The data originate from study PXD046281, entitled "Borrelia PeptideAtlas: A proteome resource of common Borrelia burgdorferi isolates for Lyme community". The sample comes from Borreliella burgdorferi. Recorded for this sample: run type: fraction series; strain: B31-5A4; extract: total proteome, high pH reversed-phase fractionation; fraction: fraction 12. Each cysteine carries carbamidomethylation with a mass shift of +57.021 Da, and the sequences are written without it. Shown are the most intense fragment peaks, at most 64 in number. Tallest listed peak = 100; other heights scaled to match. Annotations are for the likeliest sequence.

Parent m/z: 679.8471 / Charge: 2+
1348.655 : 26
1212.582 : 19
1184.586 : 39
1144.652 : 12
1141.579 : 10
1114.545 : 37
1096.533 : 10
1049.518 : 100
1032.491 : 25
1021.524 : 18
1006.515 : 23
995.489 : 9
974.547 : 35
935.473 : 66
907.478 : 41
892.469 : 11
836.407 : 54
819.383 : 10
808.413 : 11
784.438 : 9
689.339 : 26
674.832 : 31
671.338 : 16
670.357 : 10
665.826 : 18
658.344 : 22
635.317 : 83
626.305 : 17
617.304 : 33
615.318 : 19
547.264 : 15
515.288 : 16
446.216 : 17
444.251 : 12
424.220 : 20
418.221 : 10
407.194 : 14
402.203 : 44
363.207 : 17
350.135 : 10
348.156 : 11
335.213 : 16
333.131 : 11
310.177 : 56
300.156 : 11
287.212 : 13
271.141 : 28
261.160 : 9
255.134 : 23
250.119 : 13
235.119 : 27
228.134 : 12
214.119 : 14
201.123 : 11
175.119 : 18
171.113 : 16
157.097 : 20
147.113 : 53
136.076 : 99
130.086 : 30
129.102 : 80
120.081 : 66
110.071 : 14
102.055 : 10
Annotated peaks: 147.113: y1 +K, 310.177: y2 +Y, 424.220: y3 +N, 670.357: y5 +FV, 271.141: b2 +[Acetyl]-LN[Deamidated], 689.339: b5 +FRD, 836.407: b6 +F, 935.473: b7 +V, 1049.518: b8 +N, 1212.582: b9 +Y, 129.102: y1-H2O, 130.086: y1-NH3, 407.194: y3-NH3, 819.383: b6-NH3, 1032.491: b8-NH3, 808.413: a6, 907.478: a7, 1021.524: a8, 1184.586: a9, 671.338: prec-NH3^2+, 120.081: imm. F, 136.076: imm. Y
Top hit: [Acetyl]-LN[Deamidated]FRDFVNYK
Match confidence: 0.90
Alternative assignments: nothing close
Modified residues: acetylation on the N-terminus and deamidation on N2
Matched intensity: 53%
Bonds covered: 6 of 9